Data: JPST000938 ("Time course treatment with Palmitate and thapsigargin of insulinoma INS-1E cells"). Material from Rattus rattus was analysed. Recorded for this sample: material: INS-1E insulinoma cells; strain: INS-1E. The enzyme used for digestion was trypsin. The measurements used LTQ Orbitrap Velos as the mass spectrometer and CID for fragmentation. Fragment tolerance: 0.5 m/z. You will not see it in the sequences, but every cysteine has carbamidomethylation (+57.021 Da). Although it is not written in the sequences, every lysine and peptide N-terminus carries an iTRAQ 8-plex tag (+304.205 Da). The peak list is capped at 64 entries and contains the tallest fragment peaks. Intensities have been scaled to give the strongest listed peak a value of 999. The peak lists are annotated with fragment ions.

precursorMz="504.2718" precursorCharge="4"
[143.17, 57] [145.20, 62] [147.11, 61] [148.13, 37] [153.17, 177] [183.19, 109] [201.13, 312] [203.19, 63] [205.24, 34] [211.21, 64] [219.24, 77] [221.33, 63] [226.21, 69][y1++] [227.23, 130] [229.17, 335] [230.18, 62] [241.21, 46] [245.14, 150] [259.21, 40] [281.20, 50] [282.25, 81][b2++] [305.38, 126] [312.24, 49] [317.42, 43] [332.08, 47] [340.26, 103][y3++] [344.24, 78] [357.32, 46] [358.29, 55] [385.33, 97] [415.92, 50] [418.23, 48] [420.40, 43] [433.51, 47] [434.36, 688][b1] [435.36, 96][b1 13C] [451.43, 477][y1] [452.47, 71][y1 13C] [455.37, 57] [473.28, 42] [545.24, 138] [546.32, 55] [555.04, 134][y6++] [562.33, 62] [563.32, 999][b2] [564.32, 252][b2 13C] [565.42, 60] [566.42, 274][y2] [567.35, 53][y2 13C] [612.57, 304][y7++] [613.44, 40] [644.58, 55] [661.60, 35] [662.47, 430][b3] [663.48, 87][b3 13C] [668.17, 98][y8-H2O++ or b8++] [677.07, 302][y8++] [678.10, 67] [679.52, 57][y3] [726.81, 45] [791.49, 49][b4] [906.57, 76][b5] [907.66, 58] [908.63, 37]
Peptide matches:
* EEVEDLCRLDK | 99%
Formula: C71[13C]14H144N22[15N]2O29S | Monoisotopic mass: 2013.0662 Da | Source protein: Delta-1-pyrroline-5-carboxylate synthase (Aldh18a1, A0A8I6AAN3) | Residues: 540-550 | Neutral mass: 2013.058 Da | Stretches of unproven order: L6-R8